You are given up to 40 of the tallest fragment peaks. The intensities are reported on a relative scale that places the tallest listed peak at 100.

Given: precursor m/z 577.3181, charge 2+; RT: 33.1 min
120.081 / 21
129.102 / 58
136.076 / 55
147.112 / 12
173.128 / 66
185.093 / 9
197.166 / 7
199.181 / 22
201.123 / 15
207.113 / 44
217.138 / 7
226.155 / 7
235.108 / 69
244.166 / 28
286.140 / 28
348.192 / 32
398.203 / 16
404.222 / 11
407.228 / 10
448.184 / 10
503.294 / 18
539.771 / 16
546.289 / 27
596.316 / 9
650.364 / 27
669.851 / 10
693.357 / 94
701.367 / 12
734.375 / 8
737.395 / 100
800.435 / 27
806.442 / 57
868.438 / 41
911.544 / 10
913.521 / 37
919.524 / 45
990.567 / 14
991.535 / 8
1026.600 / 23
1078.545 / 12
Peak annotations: 120.081 [immonium F]; 129.102 [y(1)-H2O]; 136.076 [immonium Y]; 147.112 [y(1)]; 207.113 [a(2)]; 235.108 [b(2)]; 348.192 [b(3)]; 448.184 [int. FGNE]; 546.289 [y(5)]; 693.357 [y(6)]; 806.442 [y(7)]; 919.524 [y(8)]; 990.567 [y(9)]
Proposed peptide: YALIFGNEVK
Posterior probability: 99%
Lower-ranked matches: nothing close
Monoisotopic mass: 1152.6179 Da
Precursor mass error: +3.2 ppm
Intensity explained: 48%
Bond coverage: 6 of 9
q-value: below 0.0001
Protein: tRNA/rRNA methyltransferase (SpoU) (Celly_1929, F0RD51)
Protein positions: 123-132
Order not shown by the fragments: G6-V9
Probably mixed in: KLIVFFYPK (2+, m/z 577.85): 244.166 [y(2)]; 407.228 [y(3)]; 701.367 [y(5)]; 800.435 [y(6)]; 911.544 [b(7)]; 913.521 [y(7)]; 1026.600 [y(8)]

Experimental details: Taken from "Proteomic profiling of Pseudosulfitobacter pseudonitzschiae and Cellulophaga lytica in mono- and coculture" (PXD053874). Organisms in this study: Cellulophaga lytica and Pseudosulfitobacter pseudonitzschiae. Sample details: material: cells from agar colonies; medium: RMAR agar (1.2% agar). Proteins were subjected to digestion with trypsin. MS2 spectra: HCD, acquired on Orbitrap Exploris 480.